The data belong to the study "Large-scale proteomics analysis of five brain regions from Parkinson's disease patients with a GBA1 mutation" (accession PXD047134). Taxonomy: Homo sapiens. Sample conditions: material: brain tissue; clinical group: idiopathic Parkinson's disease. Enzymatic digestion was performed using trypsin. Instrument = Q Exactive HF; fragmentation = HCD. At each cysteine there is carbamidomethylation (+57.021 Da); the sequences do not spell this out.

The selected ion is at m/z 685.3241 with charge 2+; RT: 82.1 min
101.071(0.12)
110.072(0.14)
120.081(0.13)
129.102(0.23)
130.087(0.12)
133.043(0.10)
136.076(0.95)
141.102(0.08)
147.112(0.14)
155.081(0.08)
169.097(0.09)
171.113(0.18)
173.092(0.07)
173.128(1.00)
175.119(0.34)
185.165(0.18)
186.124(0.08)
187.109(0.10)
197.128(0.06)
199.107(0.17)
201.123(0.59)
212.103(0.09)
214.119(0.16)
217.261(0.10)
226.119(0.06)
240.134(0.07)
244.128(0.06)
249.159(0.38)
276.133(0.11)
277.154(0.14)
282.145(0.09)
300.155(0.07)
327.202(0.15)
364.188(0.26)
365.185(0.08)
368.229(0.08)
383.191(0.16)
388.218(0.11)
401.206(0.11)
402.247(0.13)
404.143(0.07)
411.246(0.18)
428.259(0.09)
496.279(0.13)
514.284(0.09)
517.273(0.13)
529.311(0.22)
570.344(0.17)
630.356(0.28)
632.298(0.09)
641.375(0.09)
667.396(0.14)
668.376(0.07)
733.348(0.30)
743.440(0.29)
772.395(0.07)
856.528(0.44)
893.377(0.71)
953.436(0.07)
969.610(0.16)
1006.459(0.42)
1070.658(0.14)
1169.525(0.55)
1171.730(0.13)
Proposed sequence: TVYLCTDDNLR (99%)
Calculated monoisotopic mass: 1368.6344 Da
Cleavages seen: 8 of 10
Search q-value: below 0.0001
Protein: Adhesion G protein-coupled receptor B3 (ADGRB3, O60242)
Peak assignments:
133.043 C(cam) immonium
136.076 Y immonium
173.128 a2
175.119 y1
201.123 b2
249.159 int(YL-CO)
277.154 int(YL)
364.188 b3
402.247 y3
517.273 y4
632.298 y5
733.348 y6
893.377 y7
1006.459 y8
1169.525 y9